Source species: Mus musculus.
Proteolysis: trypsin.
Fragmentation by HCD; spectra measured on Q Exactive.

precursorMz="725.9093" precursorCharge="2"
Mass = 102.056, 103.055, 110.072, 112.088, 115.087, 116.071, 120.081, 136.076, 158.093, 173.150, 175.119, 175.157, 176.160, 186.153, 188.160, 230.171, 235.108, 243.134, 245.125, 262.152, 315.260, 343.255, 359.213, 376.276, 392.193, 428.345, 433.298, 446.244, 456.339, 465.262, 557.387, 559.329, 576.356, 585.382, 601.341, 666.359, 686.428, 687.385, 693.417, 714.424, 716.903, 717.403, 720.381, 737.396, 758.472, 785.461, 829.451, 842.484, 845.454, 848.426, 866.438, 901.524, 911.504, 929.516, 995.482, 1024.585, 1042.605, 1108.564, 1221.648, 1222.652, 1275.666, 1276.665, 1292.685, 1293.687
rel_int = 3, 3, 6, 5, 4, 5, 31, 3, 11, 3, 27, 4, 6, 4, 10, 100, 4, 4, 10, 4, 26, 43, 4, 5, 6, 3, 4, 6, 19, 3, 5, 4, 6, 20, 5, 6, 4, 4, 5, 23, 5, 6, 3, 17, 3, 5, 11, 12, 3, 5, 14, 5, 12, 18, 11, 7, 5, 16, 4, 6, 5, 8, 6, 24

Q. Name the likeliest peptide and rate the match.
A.
1) [+229.1629]-LLEEAGSLFSR, 99%

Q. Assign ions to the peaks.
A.
102.056  E immonium
112.088  R-NH3 immonium
120.081  F immonium
158.093  y1-NH3
175.119  y1
230.171  intact tag
235.108  internal FS
243.134  internal LE
245.125  y2-NH3
262.152  y2
315.260  a1
343.255  b1
392.193  y3-NH3
428.345  a2
456.339  b2
557.387  a3
585.382  b3
666.359  y6
686.428  a4
714.424  b4
716.903  prec-H2O++
717.403  prec-NH3++
737.396  y7
785.461  b5
842.484  b6
848.426  y8-H2O
866.438  y8
901.524  a7
911.504  b7-H2O
929.516  b7
995.482  y9
1024.585  b8-H2O
1042.605  b8
1108.564  y10

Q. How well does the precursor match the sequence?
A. The m/z calculates to 725.9088, so the error is +0.7 ppm.